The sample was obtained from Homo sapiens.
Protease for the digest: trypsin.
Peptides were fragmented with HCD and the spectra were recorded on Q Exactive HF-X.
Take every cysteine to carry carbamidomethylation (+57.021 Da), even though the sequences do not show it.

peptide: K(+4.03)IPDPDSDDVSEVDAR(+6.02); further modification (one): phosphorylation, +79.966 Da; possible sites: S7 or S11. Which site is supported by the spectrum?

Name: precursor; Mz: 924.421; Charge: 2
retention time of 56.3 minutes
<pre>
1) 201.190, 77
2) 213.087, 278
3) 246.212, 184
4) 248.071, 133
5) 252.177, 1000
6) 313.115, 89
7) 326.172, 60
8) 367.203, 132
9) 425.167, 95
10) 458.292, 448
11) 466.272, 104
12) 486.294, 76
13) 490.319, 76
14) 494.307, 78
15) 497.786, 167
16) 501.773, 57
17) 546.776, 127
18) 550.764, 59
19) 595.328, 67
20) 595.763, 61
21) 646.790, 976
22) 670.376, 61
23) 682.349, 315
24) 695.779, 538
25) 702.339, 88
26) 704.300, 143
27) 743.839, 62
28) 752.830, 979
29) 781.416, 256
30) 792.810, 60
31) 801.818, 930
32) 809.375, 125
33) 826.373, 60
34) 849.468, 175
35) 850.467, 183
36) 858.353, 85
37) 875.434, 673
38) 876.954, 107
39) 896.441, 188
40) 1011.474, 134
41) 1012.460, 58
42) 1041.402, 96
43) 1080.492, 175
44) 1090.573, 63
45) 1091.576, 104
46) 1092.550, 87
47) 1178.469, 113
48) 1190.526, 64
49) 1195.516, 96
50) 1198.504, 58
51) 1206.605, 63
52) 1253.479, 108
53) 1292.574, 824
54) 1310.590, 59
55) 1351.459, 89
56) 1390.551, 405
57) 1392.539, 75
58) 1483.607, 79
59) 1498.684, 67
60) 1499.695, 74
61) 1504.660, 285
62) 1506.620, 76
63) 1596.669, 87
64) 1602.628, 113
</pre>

The position is S7, as in K(+4.03)IPDPDS(+79.97)DDVSEVDAR(+6.02). y6 at 682.349, y7 at 781.416 and y8 at 896.441 can be matched with the modification on S7, but not with it on S11.

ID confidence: 0.99
Assignments:
213.087,internal PD
246.212,b2
252.177,y2
326.172,internal IPD
367.203,y3
425.167,internal PDPD
458.292,b4
466.272,y4
646.790,y12-H3PO4 2+
670.376,b6
682.349,y6
695.779,y12 2+
704.300,y13-H3PO4 2+
752.830,y14-H3PO4 2+
781.416,y7
792.810,y14-H2O 2+
801.818,y14 2+
809.375,y15-H3PO4 2+
858.353,y15 2+
875.434,parent-H3PO4 2+
896.441,y8
1011.474,y9
1080.492,y10-H3PO4
1178.469,y10
1195.516,y11-H3PO4
1292.574,y12-H3PO4
1390.551,y12
1498.684,b14-H3PO4
1499.695,b14-H3PO4 M+1
1504.660,y14-H3PO4
1596.669,b14
1602.628,y14